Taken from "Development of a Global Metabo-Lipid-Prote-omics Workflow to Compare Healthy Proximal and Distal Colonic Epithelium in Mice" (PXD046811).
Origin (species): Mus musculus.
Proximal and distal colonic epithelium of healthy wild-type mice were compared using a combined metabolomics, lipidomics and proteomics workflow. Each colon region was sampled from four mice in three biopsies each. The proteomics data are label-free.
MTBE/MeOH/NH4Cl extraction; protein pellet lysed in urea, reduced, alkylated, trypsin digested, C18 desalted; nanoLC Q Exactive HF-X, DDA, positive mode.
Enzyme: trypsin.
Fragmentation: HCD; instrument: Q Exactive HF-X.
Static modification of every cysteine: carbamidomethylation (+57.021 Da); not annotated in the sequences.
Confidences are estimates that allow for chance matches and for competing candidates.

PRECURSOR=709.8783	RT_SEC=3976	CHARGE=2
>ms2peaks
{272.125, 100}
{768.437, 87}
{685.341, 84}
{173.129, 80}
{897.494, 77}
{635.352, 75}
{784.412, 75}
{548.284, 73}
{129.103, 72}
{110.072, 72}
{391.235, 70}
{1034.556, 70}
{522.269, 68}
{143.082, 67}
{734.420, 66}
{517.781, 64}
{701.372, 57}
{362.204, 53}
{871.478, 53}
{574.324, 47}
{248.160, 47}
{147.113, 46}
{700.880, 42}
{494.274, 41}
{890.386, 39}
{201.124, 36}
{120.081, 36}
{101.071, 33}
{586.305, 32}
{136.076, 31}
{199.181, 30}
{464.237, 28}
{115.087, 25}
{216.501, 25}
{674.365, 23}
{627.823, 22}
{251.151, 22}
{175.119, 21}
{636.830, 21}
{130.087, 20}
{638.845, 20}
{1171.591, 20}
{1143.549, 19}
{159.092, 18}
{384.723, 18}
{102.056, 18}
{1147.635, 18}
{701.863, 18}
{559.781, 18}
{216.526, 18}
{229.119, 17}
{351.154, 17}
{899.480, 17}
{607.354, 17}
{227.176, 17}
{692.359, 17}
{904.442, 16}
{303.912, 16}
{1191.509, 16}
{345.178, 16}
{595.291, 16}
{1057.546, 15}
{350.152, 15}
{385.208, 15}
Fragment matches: {"y1 +K": 147.113, "y2 +T": 248.160, "y3 +N": 362.204, "y4 +W": 548.284, "y5 +H": 685.341, "y6 +V": 784.412, "y7 +L": 897.494, "y8 +H": 1034.556, "y8^2": 517.781, "y9 +L": 1147.635, "y9^2": 574.324, "y10^2 +E": 638.845, "y11^2 +A": 674.365, "b2 +AA": 143.082, "b3 +E": 272.125, "b4 +L": 385.208, "b5 +H": 522.269, "b6 +L": 635.352, "b7 +V": 734.420, "b8 +H": 871.478, "b10 +WN": 1171.591, "b10^2": 586.305, "b11^2 +T": 636.830, "y1-H2O": 129.103, "y1-NH3": 130.087, "y3-NH3": 345.178, "b11-H2O^2": 627.823, "a2": 115.087, "a5": 494.274, "a6": 607.354, "parent-H2O^2": 700.880, "parent-NH3^2": 701.372, "internal LH": 251.151, "imm(E)": 102.056, "imm(H)": 110.072, "imm(W)": 159.092}
Sequence: AAELHLVHWNTK (near certain)
PTMs: none
Elemental formula: C65H99N19O17
Calculated mass: 1417.7466 Da
Precursor error: -3.2 ppm
Cleavages seen: 11 of 11
Observed mass: 1417.742 Da
Residues whose order the peaks leave open: none